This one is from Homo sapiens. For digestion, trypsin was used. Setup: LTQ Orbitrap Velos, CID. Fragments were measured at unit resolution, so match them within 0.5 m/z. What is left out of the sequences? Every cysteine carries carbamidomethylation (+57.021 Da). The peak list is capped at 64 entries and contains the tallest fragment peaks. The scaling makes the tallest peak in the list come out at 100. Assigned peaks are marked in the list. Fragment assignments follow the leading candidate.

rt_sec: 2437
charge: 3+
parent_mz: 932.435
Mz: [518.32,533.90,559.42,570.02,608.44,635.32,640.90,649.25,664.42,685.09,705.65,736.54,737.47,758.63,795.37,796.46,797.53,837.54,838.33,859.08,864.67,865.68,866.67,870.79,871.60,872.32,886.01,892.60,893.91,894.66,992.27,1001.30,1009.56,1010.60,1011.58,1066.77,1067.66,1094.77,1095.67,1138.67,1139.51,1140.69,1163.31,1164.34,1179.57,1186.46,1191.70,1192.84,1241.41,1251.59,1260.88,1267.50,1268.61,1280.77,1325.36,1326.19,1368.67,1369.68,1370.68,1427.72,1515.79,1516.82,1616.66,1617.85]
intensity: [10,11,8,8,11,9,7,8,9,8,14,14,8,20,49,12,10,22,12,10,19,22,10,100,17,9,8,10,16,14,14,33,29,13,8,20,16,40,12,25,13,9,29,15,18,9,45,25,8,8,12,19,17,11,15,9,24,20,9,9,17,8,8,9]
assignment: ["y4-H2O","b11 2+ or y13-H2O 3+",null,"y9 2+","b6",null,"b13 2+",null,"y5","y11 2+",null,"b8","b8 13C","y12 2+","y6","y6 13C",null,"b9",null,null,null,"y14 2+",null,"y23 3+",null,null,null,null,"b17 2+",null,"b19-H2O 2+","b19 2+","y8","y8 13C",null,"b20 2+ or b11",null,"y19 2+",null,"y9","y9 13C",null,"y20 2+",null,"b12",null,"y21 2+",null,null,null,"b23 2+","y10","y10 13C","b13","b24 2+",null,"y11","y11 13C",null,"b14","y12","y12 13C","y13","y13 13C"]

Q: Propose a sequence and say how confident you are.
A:
1. ADVKGHGATNDLTFTEEVDMKEMEK	confident, 99%

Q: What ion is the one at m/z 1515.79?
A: The ion y12 accounts for m/z 1515.79: the last 12 residues (FTEEVDMKEMEK), charge 1+.